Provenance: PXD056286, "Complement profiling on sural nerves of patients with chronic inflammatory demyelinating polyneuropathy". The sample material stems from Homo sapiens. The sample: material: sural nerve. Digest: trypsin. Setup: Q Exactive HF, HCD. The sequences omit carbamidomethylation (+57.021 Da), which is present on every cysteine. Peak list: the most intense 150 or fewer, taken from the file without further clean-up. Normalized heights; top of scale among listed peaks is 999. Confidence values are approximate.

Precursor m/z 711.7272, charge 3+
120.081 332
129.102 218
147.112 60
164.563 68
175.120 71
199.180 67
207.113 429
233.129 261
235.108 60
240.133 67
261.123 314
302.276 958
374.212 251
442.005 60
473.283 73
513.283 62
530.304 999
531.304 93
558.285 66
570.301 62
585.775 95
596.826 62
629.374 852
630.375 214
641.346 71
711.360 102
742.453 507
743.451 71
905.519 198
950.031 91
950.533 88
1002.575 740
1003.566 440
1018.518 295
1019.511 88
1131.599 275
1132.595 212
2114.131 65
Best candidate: SFGDLQEKLLPYIVGVAQR
Certainty: 99%
Other candidates: n/a
Modified residues: none
Calculated mass: 2132.1630 Da
Mass error: -1.5 ppm
Explained intensity: 72%
Bonds covered: 10 of 18
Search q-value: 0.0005
Protein match: Collagen alpha-3(VI) chain (COL6A3, P12111)
Position in protein: 407-425
Protein's organism: Homo sapiens
Marked peaks: imm F at 120.081, y1 at 175.120, a2 at 207.113, int. PY-CO at 233.129, b2 at 235.108, int. PY at 261.123, y3 at 374.212, y4 at 473.283, y5-NH3 at 513.283, y5 at 530.304, y5 iso1 at 531.304, y6 at 629.374, y6 iso1 at 630.375, y7 at 742.453, y7 iso1 at 743.451, y8 at 905.519, y17++ at 950.031, y17++ iso1 at 950.533, y9 at 1002.575, b9 at 1018.518, b10 at 1131.599, b10 iso1 at 1132.595